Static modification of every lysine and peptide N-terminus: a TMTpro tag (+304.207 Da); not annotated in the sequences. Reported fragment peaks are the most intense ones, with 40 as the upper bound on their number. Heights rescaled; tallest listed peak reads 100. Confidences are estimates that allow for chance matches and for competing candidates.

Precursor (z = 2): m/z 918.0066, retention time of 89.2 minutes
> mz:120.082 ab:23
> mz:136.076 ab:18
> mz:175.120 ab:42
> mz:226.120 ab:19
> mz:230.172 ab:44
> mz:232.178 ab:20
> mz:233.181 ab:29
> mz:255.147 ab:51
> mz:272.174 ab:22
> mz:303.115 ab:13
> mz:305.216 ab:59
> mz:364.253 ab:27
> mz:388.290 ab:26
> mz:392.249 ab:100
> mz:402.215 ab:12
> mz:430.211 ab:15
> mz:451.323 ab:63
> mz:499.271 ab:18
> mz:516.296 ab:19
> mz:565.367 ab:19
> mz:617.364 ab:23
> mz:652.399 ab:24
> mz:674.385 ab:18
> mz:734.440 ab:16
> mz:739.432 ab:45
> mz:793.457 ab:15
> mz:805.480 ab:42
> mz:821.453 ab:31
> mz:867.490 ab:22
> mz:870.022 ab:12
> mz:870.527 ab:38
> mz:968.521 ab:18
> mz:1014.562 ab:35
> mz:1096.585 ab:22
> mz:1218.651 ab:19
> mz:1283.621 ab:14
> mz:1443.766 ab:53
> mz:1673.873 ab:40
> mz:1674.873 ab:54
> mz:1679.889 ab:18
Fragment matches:
  120.082 imm F
  226.120 PQ internal
  305.216 tag ion
  364.253 a(1)
  392.249 b(1)
  430.211 PQGF internal
  451.323 y(1)
  499.271 y(6)-NH3 2+
  565.367 y(2)
  617.364 b(3)
  652.399 y(3)
  674.385 b(4)
  739.432 y(4)
  793.457 a(5)
  821.453 b(5)
  867.490 y(5)
  968.521 b(6)
  1014.562 y(6)
  1096.585 b(7)
  1218.651 y(8)
  1443.766 y(10)
Suggested sequence: SPQGFFQSSNK
Estimated probability: 0.99
Modifications: only the fixed ones; Molecular formula: C70[13C]14H129N17[15N]4O24; Calculated monoisotopic mass: 1833.9870 Da; Intensity explained: 56%; Bonds covered: 9 of 10; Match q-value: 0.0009; Species: Mus musculus; Neutral mass: 1833.999 Da

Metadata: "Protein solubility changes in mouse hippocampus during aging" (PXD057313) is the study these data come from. This sample is of Mus musculus origin. Sample conditions: run type: fraction series; material: hippocampus; fraction: 12. Enzyme used for proteolysis: trypsin. Run on Orbitrap Exploris 480, fragmented with HCD.